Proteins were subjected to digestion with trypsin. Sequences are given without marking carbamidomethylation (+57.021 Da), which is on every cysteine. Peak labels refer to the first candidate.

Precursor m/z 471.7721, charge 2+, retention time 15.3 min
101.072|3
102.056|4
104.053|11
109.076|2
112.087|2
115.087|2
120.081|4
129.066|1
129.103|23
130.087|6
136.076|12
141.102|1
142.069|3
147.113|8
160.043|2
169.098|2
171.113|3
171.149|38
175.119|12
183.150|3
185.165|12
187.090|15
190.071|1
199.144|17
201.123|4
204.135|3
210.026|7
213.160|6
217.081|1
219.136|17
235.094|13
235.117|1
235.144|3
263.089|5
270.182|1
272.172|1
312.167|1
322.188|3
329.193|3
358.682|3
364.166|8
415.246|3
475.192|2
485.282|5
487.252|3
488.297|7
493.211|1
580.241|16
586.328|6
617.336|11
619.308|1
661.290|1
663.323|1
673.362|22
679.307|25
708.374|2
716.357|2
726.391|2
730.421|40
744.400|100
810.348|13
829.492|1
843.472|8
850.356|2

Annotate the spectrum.
175.12 is y1 | 272.17 is y2 | 329.19 is y3 | 485.28 is y5 | 586.33 is y6 | 673.36 is y7 | 744.40 is y8 | 843.47 is y9 | 199.14 is b2 | 270.18 is b3 | 312.17 is y3-17 | 726.39 is y8-18 | 171.15 is a2 | 171.11 is internal-VA | 112.09 is immonium R-17

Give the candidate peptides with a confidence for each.
VVASTGVGPR 99%

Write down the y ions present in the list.
y1, y2, y3, y5, y6, y7, y8 and y9.

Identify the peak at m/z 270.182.
m/z 270.182 is due to b3, that is, the first 3 residues (VVA), charge 1+.

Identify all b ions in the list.
b2 and b3.